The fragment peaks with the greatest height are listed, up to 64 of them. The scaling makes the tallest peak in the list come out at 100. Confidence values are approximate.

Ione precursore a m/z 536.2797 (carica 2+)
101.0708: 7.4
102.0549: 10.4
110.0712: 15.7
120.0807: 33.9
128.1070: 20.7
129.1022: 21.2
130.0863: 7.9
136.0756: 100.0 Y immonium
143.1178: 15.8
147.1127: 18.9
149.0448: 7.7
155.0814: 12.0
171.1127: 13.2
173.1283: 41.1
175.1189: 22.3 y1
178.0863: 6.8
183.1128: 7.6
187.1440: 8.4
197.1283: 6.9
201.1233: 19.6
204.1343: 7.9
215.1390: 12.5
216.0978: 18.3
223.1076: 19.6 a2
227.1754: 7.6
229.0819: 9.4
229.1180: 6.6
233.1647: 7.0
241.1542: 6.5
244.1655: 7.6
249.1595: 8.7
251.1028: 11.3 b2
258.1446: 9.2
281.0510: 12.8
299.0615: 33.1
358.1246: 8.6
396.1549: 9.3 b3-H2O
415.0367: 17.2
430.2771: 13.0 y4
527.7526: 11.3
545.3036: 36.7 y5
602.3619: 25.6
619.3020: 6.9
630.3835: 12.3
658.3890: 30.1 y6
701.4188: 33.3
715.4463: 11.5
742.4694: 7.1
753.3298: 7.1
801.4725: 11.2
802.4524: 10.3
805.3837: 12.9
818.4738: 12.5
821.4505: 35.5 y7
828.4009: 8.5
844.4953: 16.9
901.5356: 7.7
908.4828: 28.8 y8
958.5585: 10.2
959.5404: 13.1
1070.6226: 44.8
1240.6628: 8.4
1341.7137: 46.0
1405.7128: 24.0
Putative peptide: YSYLDVVGR
Match confidence: high
Not ruled out: none
Monoisotopic mass: 1070.5397 Da
Precursor mass error: +4.8 ppm
Explained intensity: 28%
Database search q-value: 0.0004

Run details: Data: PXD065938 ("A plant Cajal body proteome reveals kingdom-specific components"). The sample was taken from Nicotiana benthamiana. Conditions of this sample: material: leaf nuclear fractions and isolated Cajal bodies; extract: fluorescence-activated sorted nuclei and particles, crosslink reversed; method: label-free, Orbitrap Exploris 480, top20 HCD; pooled peak list. For digestion, trypsin was used. Fragment peaks have been charge-reduced to 1+ wherever their charge could be determined.